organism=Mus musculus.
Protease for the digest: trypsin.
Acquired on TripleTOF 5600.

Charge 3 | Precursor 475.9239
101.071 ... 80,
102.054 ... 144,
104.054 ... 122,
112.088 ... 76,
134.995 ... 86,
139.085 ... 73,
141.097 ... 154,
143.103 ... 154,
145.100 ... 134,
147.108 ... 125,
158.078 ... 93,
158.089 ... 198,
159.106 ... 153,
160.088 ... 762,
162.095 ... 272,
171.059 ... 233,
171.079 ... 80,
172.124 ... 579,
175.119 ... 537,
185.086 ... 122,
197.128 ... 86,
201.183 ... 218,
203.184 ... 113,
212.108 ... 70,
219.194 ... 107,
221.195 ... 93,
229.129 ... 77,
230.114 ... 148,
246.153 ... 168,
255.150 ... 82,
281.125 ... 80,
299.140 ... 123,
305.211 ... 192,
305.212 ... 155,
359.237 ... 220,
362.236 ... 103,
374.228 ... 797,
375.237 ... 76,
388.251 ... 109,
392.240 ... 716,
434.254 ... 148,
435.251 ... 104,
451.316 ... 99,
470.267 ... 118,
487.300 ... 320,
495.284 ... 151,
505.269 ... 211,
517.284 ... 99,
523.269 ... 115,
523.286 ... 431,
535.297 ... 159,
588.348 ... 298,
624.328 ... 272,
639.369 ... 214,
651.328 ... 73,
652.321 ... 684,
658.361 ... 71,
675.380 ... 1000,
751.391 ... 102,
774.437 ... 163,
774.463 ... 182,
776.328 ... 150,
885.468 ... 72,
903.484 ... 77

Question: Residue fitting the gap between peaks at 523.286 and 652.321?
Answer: The observed gap, 129.035, agrees with the residue mass of glutamate (E), 129.043.

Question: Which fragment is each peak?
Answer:
* 175.119 = y1 +R
* 246.153 = y2 +A
* 359.237 = y3 +L
* 487.300 = y4 +Q
* 588.348 = y5 +T
* 675.380 = y6 +S
* 774.437 = y7 +V
* 903.484 = y8 +E
* 392.240 = b1 +[iTRAQ8plex]-S
* 523.286 = b2 +M
* 652.321 = b3 +E
* 751.391 = b4 +V
* 158.089 = y1-NH3
* 229.129 = y2-NH3
* 470.267 = y4-NH3
* 658.361 = y6-NH3
* 885.468 = y8-H2O
* 505.269 = b2-H2O
* 495.284 = a2
* 624.328 = a3
* 230.114 = int. TQ
* 101.071 = imm. Q
* 102.054 = imm. E
* 104.054 = imm. M
* 305.211 = tag ion

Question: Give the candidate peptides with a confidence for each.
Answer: [iTRAQ8plex]-SMEVSTQLAR
Est. probability: 0.99

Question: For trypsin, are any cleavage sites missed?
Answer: The peptide contains none.